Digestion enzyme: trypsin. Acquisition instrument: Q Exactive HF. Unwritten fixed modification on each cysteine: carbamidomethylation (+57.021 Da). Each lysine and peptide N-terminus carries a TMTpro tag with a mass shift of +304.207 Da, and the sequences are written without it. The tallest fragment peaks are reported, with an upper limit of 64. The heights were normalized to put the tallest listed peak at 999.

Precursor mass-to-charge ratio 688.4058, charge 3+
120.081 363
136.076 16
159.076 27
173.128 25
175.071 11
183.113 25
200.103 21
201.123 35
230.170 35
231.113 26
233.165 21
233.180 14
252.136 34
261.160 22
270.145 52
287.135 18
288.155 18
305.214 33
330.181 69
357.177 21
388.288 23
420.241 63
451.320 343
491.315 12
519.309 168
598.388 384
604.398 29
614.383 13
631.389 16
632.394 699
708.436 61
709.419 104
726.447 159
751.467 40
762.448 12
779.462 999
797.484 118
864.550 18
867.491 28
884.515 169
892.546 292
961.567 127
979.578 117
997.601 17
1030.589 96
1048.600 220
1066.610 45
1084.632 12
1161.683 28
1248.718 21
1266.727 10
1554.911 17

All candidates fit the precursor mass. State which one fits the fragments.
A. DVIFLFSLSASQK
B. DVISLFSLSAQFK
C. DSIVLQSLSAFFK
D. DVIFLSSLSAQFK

D, i.e. DVIFLSSLSAQFK. b and y ions matched: 6 for A, 13 for B, 3 for C and 15 for D.

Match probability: 0.99
Marked peaks:
  120.08 Imm-F
  159.08 internal SA
  173.13 internal LS-CO
  175.07 internal SS
  183.11 internal LS-H2O
  200.10 internal AQ
  201.12 internal LS
  233.17 internal IF-CO
  261.16 internal IF
  270.15 internal LSS-H2O
  287.14 internal SAQ
  288.16 internal LSS
  305.21 tag ion
  420.24 b(1)
  451.32 y(1)
  491.32 a(2)
  519.31 b(2)
  598.39 y(2)
  604.40 a(3)
  614.38 b(3)-H2O
  632.39 b(3)
  708.44 y(3)-H2O
  709.42 y(3)-NH3
  726.45 y(3)
  751.47 a(4)
  779.46 b(4)
  797.48 y(4)
  864.55 a(5)
  867.49 y(5)-NH3
  884.52 y(5)
  892.55 b(5)
  961.57 b(6)-H2O
  979.58 b(6)
  997.60 y(6)
  1048.60 b(7)-H2O
  1066.61 b(7)
  1084.63 y(7)
  1161.68 b(8)-H2O
  1248.72 b(9)-H2O
  1266.73 b(9)